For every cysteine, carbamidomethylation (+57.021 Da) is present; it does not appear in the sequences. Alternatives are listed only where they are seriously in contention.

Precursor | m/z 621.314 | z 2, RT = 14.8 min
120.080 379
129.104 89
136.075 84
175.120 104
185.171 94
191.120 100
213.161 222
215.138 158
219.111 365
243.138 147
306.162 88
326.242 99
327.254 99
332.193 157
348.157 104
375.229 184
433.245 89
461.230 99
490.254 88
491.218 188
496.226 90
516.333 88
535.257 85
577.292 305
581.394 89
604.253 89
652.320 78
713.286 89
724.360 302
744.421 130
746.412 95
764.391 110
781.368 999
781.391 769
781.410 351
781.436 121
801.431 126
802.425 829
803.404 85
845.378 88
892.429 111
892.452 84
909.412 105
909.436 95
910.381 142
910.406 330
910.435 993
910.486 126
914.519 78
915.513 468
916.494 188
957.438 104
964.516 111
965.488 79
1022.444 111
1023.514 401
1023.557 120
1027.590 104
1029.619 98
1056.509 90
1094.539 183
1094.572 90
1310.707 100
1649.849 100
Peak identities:
175.12 y1 +R
375.23 y3 +SL
490.25 y4 +D
577.29 y5 +S
724.36 y6 +F
781.39 y7 +G
910.44 y8 +E
1023.51 y9 +I
1094.54 y10 +A
219.11 b2 +FA
332.19 b3 +I
461.23 b4 +E
892.43 y8-18
191.12 a2
433.25 a4
120.08 imm F
Best hit: FAIEGFSDSLR
ID confidence: high
Not ruled out: none
Chemical formula: C56H84N14O18
Precursor neutral mass: 1240.613 Da

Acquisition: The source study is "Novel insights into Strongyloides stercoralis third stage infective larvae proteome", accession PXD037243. Organism(s): Strongyloides stercoralis. Sample conditions: material: infective third-stage larvae (iL3); time: 3 days agar plate culture; extract: RapiGest SF in TEAB lysate, tryptic digest. The digest was prepared with trypsin. The instrument was TripleTOF 5600.